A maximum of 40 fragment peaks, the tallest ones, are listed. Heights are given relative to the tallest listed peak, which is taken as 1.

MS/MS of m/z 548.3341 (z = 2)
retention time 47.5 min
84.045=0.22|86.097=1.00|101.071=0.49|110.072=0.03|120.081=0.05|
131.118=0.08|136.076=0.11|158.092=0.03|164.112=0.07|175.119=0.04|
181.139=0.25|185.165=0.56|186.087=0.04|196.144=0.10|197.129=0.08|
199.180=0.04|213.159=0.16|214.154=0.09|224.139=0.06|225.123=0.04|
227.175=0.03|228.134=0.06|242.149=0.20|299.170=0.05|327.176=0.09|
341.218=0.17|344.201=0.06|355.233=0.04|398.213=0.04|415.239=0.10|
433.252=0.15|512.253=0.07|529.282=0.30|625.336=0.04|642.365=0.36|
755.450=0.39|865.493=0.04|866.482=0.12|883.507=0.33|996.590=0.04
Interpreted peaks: 84.045 = imm. Q-NH3, 86.097 = imm. L/I, 101.071 = imm. Q, 158.092 = y1-NH3, 175.119 = y1, 185.165 = a2, 213.159 = b2, 214.154 = int(IQ-CO), 242.149 = int(IQ), 341.218 = b3, 355.233 = int(IQL), 433.252 = y7-H2O²⁺, 625.336 = y5-NH3, 642.365 = y5, 755.450 = y6, 865.493 = y7-H2O, 866.482 = y7-NH3, 883.507 = y7, 996.590 = y8
ID: VIQLVRDPR (confidence 99%)
PTMs: none
Elemental formula: C48H86N16O13
Calculated mass: 1094.6560 Da
Matched intensity: 72%
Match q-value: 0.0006
Observed mass: 1094.654 Da
Residues the ladder does not order: V5-P8

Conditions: organism=Homo sapiens. Conditions of this sample: material: skin, forearm (sun-exposed). Digestion enzyme: trypsin. Recorded on LTQ Orbitrap Velos.